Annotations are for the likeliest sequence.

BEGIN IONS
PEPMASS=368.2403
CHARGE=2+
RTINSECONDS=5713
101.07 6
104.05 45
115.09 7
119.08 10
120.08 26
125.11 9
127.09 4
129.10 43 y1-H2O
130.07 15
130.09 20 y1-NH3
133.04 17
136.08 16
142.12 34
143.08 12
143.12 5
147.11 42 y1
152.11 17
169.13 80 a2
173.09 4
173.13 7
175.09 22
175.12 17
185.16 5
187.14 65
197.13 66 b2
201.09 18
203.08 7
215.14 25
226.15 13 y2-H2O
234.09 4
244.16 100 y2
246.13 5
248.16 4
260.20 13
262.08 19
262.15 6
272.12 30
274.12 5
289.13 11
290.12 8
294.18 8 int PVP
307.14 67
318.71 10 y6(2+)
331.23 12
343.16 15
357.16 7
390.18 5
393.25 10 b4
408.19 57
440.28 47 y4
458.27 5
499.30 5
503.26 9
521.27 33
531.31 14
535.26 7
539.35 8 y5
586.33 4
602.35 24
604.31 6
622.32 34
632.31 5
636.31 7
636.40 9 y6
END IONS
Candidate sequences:
1) VPVPVPK (prob. 0.99)
Mass error: -4.1 ppm | Protein's organism: Homo sapiens | Residues whose order the peaks leave open: none

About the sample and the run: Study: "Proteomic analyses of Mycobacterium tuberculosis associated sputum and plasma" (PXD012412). Organisms in this study: Mycobacterium tuberculosis and Homo sapiens. Experimental condition: extract: FASP tryptic digest. Protease for the digest: trypsin. MS2 spectra: HCD, acquired on Q Exactive.